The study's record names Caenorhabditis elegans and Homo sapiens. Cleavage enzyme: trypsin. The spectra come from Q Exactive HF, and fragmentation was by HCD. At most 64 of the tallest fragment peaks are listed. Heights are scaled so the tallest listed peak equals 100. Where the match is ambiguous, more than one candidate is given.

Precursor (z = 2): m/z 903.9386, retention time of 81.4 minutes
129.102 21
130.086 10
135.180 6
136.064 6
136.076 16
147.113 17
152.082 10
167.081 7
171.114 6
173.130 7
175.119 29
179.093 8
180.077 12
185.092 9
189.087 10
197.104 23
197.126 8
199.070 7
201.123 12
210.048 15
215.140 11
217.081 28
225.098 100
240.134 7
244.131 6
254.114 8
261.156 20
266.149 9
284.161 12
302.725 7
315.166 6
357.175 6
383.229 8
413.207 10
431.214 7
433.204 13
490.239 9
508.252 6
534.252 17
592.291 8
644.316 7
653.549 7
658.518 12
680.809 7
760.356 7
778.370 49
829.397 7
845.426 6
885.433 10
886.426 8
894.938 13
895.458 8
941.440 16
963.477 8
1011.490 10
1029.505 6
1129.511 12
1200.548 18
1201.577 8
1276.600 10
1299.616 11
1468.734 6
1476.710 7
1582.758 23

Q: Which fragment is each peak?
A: [(147.11, "y1 +K"), (261.16, "y2 +N"), (433.20, "y4 +GD"), (534.25, "y5 +T"), (778.37, "y7 +PF"), (941.44, "y8 +Y"), (1129.51, "y10 +ST"), (1200.55, "y11 +A"), (1299.62, "y12 +V"), (1582.76, "y15 +PSV"), (225.10, "b2 +HS"), (508.25, "b5 +PSV"), (1029.51, "b10"), (129.10, "y1-H2O"), (130.09, "y1-NH3"), (244.13, "y2-NH3"), (760.36, "y7-H2O"), (490.24, "b5-H2O"), (1011.49, "b10-H2O"), (197.10, "a2"), (894.94, "parent-H2O++"), (167.08, "int. SP-H2O"), (171.11, "int. VA"), (185.09, "int. SP"), (189.09, "int. ST"), (266.15, "int. PSV-H2O"), (284.16, "int. PSV"), (383.23, "int. PSVV"), (136.08, "immonium Y")]

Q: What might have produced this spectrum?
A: HSPSVVASTYPFTGDNK
Reliability: 0.99

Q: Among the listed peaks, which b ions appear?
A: b2, b5 and b10.

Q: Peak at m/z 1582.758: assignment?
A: The signal at m/z 1582.758 is annotated y15: the last 15 residues (PSVVASTYPFTGDNK), charge 1+.

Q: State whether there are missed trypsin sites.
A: No.

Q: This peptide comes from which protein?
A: ATP-citrate synthase (acly-2, P90731, Caenorhabditis elegans), residues 518 to 534.